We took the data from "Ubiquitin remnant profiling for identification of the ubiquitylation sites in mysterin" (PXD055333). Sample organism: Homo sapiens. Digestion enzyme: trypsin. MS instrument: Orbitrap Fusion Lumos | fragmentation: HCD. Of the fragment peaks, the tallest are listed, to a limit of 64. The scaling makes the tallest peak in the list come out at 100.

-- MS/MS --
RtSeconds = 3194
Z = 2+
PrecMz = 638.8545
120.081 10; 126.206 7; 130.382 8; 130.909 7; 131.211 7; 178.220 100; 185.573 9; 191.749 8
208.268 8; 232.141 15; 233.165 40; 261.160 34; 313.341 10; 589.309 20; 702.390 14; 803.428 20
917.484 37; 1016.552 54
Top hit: FIVNTLK[GG]DGR - secure, 99%
Monoisotopic mass: 1275.6935 Da | Error: +0.7 ppm | Source protein: Replication protein A 70 kDa DNA-binding subunit (RPA1, P27694) | Species: Homo sapiens | Precursor neutral mass: 1275.694 Da
Ions assigned: y2 +GR at 232.141, y4 +K[GG]D at 589.309, y5 +L at 702.390, y7 +NT at 917.484, y8 +V at 1016.552, b2 +FI at 261.160, a2 at 233.165, Imm-F at 120.081